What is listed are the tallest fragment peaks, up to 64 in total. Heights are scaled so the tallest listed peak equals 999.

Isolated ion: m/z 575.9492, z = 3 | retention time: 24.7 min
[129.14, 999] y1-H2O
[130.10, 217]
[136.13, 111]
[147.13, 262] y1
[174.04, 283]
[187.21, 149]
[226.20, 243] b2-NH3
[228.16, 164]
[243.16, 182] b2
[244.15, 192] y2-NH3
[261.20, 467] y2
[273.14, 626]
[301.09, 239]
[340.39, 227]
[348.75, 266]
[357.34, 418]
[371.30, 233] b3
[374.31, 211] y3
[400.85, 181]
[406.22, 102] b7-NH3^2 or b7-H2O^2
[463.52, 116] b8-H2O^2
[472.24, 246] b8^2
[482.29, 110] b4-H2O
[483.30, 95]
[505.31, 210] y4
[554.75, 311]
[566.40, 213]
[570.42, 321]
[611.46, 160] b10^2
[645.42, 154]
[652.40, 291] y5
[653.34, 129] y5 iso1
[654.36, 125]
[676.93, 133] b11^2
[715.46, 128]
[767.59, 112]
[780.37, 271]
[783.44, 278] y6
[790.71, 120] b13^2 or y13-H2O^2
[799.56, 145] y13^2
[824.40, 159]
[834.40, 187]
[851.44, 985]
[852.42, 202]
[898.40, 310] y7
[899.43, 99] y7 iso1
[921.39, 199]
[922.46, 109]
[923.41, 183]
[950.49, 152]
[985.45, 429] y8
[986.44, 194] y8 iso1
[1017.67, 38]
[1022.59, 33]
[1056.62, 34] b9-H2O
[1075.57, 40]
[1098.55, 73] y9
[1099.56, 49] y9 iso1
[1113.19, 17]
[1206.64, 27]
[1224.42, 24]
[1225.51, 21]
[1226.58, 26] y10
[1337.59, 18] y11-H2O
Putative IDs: {"KNKEQLSDMM(ox)MINK": "very likely, 90%", "KNKEQLSDM(ox)MMINK": "long shot, 5%"}
Localization is not certain.
Elemental formula: C70H124N20O24S3 | Monoisotopic mass: 1724.8259 Da | Intensity explained: 46% | Precursor neutral mass: 1724.826 Da

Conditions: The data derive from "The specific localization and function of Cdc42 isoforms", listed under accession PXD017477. Species: Homo sapiens. Sample details: strain: HEK; material: cell lysate; extract: GFP-Trap immunoprecipitation, on-bead trypsin/LysC digest; time: 2 days after transfection. Proteins were digested with trypsin. Fragmentation by HCD; spectra measured on Orbitrap Fusion. Fragments were measured at unit resolution, so match them within 0.5 m/z.